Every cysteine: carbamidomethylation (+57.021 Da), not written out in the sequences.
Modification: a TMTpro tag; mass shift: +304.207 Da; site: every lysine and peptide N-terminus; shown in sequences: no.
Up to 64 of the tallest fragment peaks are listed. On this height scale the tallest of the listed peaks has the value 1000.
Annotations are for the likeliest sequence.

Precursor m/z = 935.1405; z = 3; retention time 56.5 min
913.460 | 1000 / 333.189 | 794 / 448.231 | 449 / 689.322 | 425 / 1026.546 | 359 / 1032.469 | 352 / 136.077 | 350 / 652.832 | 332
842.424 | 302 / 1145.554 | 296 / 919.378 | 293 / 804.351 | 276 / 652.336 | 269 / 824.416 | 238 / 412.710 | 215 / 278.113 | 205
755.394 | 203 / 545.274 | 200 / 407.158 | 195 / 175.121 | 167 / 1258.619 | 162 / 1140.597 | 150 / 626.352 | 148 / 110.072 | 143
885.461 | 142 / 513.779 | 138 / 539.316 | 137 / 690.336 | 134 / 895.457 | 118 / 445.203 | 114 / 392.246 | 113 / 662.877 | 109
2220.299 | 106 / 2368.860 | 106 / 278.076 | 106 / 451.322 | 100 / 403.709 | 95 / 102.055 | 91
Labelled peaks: y1 +R at 175.121 | y3 +GT at 333.189 | y5 +PD at 545.274 | y7 +GS at 689.322 | y8 +D at 804.351 | y9 +D at 919.378 | y10 +I at 1032.469 | y11 +I at 1145.554 | y12 +I at 1258.619 | b1 +S at 392.246 | b2 +F at 539.316 | b3 +S at 626.352 | b4 +E at 755.394 | b5 +S at 842.424 | b6 +A at 913.460 | b7 +I at 1026.546 | b8 +N at 1140.597 | b5-H2O at 824.416 | b6-H2O at 895.457 | a6 at 885.461 | internal NY at 278.113 | internal NYE at 407.158 | imm E at 102.055 | imm Y at 136.077
Candidate sequences:
1) SFSESAINYEIIIIDDGSPDGTR [almost certain, 99%]
Modified residues: only the fixed ones | Calculated monoisotopic mass: 2802.3884 Da | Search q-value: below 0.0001 | Protein match: Dolichol-phosphate mannosyltransferase subunit 1 (Dpm1, O70152) | Location: 50-72 | Organism: Mus musculus | Measured neutral mass: 2802.400 Da | Residues the ladder does not order: Y9-I11, G17-S18, P19-D20, G21-T22

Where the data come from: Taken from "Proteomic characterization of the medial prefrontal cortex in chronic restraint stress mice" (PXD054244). Biological source: Mus musculus. Digested with trypsin. MS/MS acquired on Orbitrap Fusion Lumos.